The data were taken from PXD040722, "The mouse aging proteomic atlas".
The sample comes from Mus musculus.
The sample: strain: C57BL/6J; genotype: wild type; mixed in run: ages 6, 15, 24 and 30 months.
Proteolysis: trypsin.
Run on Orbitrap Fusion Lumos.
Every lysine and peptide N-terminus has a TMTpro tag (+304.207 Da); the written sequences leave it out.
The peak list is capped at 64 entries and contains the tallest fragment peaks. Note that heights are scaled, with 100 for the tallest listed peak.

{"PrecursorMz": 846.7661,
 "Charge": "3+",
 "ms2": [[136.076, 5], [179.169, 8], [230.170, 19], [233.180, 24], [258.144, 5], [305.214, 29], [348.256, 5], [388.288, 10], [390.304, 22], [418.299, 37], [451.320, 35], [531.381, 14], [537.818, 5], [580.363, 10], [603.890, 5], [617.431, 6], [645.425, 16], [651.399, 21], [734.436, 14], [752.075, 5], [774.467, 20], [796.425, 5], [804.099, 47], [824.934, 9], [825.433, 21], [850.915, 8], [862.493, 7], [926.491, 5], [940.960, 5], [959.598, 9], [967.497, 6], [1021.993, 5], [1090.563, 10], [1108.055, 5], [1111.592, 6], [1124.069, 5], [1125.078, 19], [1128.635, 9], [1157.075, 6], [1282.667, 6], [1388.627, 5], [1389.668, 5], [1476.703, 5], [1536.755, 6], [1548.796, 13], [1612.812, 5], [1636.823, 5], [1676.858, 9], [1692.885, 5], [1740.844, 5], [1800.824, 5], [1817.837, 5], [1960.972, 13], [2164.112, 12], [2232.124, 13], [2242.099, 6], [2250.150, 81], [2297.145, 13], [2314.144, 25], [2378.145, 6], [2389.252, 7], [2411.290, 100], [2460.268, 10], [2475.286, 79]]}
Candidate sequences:
1) ILNEM(ox)RDQYEQM(ox)AEK: firm, 99%
Modifications: oxidation on M5 and oxidation on M12
Molecular formula: C95[13C]14H178N24[15N]4O36S2
Monoisotopic mass: 2537.2751 Da
Observed mass: 2537.276 Da
Order not shown by the fragments: M5-E10
Assigned peaks: 136.076 [imm(Y)], 305.214 [cleaved tag], 390.304 [a_1], 418.299 [b_1], 451.320 [y_1], 531.381 [b_2], 580.363 [y_2], 617.431 [a_3], 645.425 [b_3], 651.399 [y_3], 734.436 [y_4-CH4SO], 774.467 [b_4], 825.433 [parent-CH4SO^3], 862.493 [y_5-CH4SO], 926.491 [y_5], 1128.635 [b_7-CH4SO], 1548.796 [b_10-CH4SO], 1676.858 [b_11-CH4SO], 1740.844 [b_11]